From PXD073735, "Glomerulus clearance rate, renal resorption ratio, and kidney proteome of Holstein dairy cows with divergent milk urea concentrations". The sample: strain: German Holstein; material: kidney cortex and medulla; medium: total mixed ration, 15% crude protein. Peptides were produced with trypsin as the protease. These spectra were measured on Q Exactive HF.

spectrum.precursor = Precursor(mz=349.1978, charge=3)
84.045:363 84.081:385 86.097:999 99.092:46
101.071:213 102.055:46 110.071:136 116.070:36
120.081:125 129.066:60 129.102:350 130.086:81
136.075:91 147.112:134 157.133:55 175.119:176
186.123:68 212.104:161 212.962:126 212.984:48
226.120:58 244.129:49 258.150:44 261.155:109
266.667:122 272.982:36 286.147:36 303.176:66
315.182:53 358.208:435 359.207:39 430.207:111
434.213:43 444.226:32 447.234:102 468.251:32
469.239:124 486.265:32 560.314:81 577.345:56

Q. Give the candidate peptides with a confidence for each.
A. GKFNIQPNK [0.99]

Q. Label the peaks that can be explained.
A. immonium Q-NH3 (84.045) | immonium K-NH3 (84.081) | immonium L/I (86.097) | immonium Q (101.071) | immonium F (120.081) | y1-H2O (129.102) | y1-NH3 (130.086) | y1 (147.112) | b2 (186.123) | internal PN (212.104) | internal QP (226.120) | y2-NH3 (244.129) | y2 (261.155) | b3-H2O (315.182) | y3 (358.208) | b4-NH3 (430.207) | b4 (447.234) | y4-NH3 (469.239) | y4 (486.265) | b5 (560.314)